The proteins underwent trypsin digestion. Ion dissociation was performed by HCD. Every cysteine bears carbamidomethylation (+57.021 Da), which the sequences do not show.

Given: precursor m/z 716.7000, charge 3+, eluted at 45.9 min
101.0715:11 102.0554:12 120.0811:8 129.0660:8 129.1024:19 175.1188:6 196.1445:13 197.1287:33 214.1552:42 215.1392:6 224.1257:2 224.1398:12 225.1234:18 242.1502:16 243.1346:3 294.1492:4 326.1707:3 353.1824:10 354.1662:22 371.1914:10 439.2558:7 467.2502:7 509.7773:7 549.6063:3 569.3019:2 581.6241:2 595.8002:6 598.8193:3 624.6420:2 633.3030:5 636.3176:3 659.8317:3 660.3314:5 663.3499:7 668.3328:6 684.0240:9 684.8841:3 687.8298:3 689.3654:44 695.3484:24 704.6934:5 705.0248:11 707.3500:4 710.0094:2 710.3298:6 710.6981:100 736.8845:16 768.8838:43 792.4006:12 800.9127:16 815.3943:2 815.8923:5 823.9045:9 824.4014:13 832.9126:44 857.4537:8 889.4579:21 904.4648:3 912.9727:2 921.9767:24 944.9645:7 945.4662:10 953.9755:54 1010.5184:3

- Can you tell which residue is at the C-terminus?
  Lysine, symbol K.

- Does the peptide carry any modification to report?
  Yes: oxidation on M17.

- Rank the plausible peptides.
  1. QIEIQFAQGDRKTPNQM(+15.99)K (99%)

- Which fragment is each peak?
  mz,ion
101.0715,a1
102.0554,imm E
120.0811,imm F
129.1024,y1-H2O
214.1552,a2
215.1392,int IE-CO
224.1398,b2-H2O
225.1234,b2-NH3
242.1502,b2
243.1346,int IE
294.1492,y2
353.1824,b3-H2O
354.1662,b3-NH3
371.1914,b3
467.2502,b4-NH3
509.7773,y8^2
569.3019,y5-CH4SO
595.8002,y10^2
633.3030,y5
636.3176,y16^3
659.8317,y11^2
663.3499,y12-CH4SO^2
695.3484,y12^2
710.6981,p-H2O^3
736.8845,y13-CH4SO^2
768.8838,y13^2
800.9127,y14-CH4SO^2
823.9045,y14-H2O^2
824.4014,y14-NH3^2
832.9126,y14^2
857.4537,y15-CH4SO^2
889.4579,y15^2
921.9767,y16-CH4SO^2
944.9645,y16-H2O^2
945.4662,y16-NH3^2
953.9755,y16^2
1010.5184,y17^2